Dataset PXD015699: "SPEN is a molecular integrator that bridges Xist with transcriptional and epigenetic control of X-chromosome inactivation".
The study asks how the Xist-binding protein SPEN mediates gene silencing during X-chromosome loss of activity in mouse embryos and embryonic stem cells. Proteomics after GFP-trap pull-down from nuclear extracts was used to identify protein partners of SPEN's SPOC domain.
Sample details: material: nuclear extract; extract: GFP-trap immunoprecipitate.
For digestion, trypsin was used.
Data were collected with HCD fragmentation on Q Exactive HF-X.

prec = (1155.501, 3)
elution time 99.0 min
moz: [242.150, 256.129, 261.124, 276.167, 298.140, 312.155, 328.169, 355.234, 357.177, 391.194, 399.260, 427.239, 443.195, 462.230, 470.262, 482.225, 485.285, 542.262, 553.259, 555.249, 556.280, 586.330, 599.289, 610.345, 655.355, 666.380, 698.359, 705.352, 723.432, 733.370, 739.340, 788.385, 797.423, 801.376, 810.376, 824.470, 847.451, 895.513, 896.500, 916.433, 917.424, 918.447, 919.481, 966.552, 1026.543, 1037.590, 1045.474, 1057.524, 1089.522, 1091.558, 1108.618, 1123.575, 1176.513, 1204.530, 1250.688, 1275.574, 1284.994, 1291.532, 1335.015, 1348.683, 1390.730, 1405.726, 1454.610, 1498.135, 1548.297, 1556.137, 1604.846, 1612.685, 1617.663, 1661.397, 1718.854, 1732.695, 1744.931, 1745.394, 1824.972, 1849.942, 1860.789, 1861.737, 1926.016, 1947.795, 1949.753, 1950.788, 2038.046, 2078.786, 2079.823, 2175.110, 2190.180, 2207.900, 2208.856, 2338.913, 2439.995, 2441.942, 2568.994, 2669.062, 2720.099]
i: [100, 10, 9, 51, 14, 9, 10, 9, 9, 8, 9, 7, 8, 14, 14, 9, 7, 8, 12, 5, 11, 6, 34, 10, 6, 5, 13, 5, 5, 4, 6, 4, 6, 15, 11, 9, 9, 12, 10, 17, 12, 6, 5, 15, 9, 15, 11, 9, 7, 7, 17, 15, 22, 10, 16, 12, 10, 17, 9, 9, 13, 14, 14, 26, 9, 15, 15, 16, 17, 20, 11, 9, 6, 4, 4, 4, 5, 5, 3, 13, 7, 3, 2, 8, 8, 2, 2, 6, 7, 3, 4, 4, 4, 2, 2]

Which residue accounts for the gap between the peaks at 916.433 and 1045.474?
A difference of 129.041 is observed; it matches glutamate (E), residue mass 129.043.

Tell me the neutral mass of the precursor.
3463.481 Da, from (m/z − 1.00728) × 3.

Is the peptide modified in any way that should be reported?
No, none to report.

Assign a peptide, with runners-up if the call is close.
LQIDPVMVETMEMSQDYYDMESMVHADTR (firm)

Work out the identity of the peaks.
242.150 b_2, 276.167 y_2, 599.289 y_5, 1498.135 y_25++, 1176.513 y_10, 1291.532 y_11, 916.433 y_8, 1617.663 y_13, 1454.610 y_12, 470.262 b_4, 462.230 y_4, 698.359 y_6, 1947.795 y_16, 556.280 internal-PVMVE, 1045.474 y_9, 1284.994 y_21++, 896.500 b_8, 328.169 internal-PVM, 355.234 b_3, 1732.695 y_14, 357.177 internal-QID, 312.155 internal-DPV, 443.195 internal-DPVM, 391.194 y_3, 427.239 internal-PVMV, 797.423 b_7, 666.380 b_6, 2568.994 y_21, 2338.913 y_19